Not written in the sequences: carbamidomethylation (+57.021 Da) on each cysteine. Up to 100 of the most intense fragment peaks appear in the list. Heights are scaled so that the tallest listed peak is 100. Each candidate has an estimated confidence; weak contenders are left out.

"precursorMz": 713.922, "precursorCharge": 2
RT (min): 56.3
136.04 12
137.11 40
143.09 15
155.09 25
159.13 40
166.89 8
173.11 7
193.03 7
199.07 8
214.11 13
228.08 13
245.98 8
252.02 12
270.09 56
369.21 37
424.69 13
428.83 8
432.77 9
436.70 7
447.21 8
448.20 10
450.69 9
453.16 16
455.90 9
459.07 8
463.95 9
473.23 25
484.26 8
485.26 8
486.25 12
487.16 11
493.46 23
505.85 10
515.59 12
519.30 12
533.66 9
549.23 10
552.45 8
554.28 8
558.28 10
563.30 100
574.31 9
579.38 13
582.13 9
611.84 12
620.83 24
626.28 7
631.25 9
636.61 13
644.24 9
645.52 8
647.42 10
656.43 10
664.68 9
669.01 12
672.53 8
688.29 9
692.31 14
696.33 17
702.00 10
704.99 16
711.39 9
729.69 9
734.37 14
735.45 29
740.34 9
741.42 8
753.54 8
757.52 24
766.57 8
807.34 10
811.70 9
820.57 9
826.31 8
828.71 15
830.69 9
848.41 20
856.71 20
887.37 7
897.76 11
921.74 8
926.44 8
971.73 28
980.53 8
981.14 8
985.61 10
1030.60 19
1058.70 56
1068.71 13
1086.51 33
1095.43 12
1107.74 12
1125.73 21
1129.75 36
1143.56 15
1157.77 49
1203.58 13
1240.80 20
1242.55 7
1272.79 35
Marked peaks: 137.11: y1-H2O | 155.09: y1 | 159.13: a2 | 270.09: y2 | 369.21: y3 | 563.30: y10 2+ | 579.38: y5 | 704.99: precursor-H2O 2+ | 735.45: b7 | 820.57: a8 | 971.73: y8 | 1058.70: b10 | 1068.71: y9 | 1107.74: y10-H2O | 1125.73: y10 | 1129.75: a11 | 1157.77: b11 | 1240.80: y11 | 1272.79: b12
ID: SVDGPIR[Label:13C(6)15N(4)]LPIVDK[Label:13C(6)15N(2)] - near certain, 99%
PTMs: a heavy SILAC label on R7 and a heavy SILAC label on K13 | Source protein: Eukaryotic peptide chain release factor GTP-binding subunit ERF3A (GSPT1, P15170) | Location: 297-309 | Protein's organism: Homo sapiens | Residues whose order the peaks leave open: S1-V2, I6-R7, P9-I10

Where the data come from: Biological source: Homo sapiens. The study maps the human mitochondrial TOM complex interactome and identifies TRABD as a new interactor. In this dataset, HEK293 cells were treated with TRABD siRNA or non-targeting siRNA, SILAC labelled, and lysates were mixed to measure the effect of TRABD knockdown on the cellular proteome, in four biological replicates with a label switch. Sample details: strain: HEK293 Flp-In T-REx; material: whole cell lysate; medium: SILAC DMEM high glucose with 10% dialyzed FBS; time: 72 h after siRNA transfection; silac mix: TRABD siRNA versus non-targeting siRNA. Enzyme: trypsin. The fragmentation method was HCD, and the measurements were made on Orbitrap Ascend. Expect fragment mass errors of up to 0.5 m/z.